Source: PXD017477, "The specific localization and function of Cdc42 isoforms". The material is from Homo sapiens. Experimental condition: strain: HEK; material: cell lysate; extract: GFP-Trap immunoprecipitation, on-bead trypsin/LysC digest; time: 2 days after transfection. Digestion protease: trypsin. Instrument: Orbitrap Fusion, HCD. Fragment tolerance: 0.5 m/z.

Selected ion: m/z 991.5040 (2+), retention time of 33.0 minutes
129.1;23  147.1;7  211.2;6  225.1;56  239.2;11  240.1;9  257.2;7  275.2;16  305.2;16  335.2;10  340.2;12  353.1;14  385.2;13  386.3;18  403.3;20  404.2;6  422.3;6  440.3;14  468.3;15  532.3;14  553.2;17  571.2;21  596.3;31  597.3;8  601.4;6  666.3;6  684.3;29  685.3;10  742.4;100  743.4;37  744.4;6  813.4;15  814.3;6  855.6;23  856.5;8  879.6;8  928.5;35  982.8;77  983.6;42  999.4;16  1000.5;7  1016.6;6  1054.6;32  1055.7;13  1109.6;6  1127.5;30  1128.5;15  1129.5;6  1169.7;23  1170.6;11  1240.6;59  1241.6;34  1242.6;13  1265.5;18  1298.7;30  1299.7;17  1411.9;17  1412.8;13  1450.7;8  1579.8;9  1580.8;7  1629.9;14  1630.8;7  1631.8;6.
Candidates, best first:
1. HSQSMIEDAQLPLEQKK	firm
Elemental formula: C84H140N24O29S; Theoretical neutral mass: 1980.9939 Da; Error: -0.2 ppm; Matched intensity: 86%; Bond coverage: 14 of 16; Species: Homo sapiens; Precursor neutral mass: 1980.993 Da; Residues whose order the peaks leave open: H1-S2, P12-L13
Assigned peaks:
- 147.1: y1
- 275.2: y2
- 403.3: y3
- 532.3: y4
- 742.4: y6
- 855.6: y7
- 983.6: y8
- 1054.6: y9
- 1169.7: y10
- 1298.7: y11
- 1411.9: y12
- 1629.9: y14
- 879.6: y15++
- 225.1: b2
- 353.1: b3
- 440.3: b4
- 571.2: b5
- 684.3: b6
- 813.4: b7
- 928.5: b8
- 999.4: b9
- 1127.5: b10
- 1240.6: b11
- 1450.7: b13
- 1579.8: b14
- 129.1: y1-H2O
- 257.2: y2-H2O
- 385.2: y3-H2O
- 386.3: y3-NH3
- 335.2: b3-H2O
- 422.3: b4-H2O
- 553.2: b5-H2O
- 666.3: b6-H2O
- 1109.6: b10-H2O
- 982.8: p-H2O++
- 404.2: y3 iso1
- 685.3: b6 iso1
- 743.4: y6 iso1
- 814.3: b7 iso1
- 856.5: y7 iso1
- 1000.5: b9 iso1
- 1055.7: y9 iso1
- 1128.5: b10 iso1
- 1170.6: y10 iso1
- 1241.6: b11 iso1
- 1299.7: y11 iso1
- 1412.8: y12 iso1
- 1580.8: b14 iso1
- 1630.8: y14 iso1